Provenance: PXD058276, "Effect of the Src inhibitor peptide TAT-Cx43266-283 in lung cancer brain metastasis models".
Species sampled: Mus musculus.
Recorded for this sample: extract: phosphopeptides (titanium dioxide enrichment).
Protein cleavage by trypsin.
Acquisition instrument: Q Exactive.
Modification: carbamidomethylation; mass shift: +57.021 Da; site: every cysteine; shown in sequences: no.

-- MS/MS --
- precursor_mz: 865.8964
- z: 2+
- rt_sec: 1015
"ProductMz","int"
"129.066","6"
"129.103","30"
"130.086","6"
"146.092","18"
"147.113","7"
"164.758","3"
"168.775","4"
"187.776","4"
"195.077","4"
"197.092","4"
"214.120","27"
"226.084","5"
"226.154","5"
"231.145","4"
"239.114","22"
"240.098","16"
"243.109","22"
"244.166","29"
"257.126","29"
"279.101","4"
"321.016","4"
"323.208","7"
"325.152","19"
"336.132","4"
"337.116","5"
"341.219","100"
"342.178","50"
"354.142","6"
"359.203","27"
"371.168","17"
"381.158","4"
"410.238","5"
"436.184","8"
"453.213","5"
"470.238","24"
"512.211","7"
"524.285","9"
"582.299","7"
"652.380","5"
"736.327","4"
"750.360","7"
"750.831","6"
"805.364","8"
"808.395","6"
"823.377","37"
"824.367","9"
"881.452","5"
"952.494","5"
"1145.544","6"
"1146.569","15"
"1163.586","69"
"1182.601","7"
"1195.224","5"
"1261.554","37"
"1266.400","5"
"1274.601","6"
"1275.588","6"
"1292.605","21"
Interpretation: VNQQPNANDKNS[Phospho]PPK - 99%
Chemical formula: C68H112N23O28P
Calculated monoisotopic mass: 1729.7785 Da
Error: -0.1 ppm
Explained intensity: 68%
Backbone bonds with an ion: 7 of 14
Protein match: Ubiquitin carboxyl-terminal hydrolase 14 (Usp14, Q9JMA1)
Position in protein: 382-396
Precursor neutral mass: 1729.778 Da
Assigned peaks:
  341.219 y3
  1163.586 y11-H3PO4
  342.178 b3
  1261.554 y11
  129.103 y1-H2O
  244.166 y2
  257.126 int. QQ
  214.120 b2
  470.238 b4
  243.109 int. NQ
  1292.605 b12-H3PO4
  325.152 b3-NH3
  371.168 int. NQQ
  524.285 y5-H3PO4
  582.299 y11-H3PO4²⁺
  512.211 int. PNAND
  147.113 y1
  323.208 y3-H2O
  750.360 y6
  130.086 y1-NH3
  750.831 y13-NH3²⁺
  226.154 y2-H2O
  410.238 y4-H3PO4
  952.494 y9-H3PO4
  453.213 b4-NH3
  652.380 y6-H3PO4
  881.452 y8-H3PO4
  197.092 b2-NH3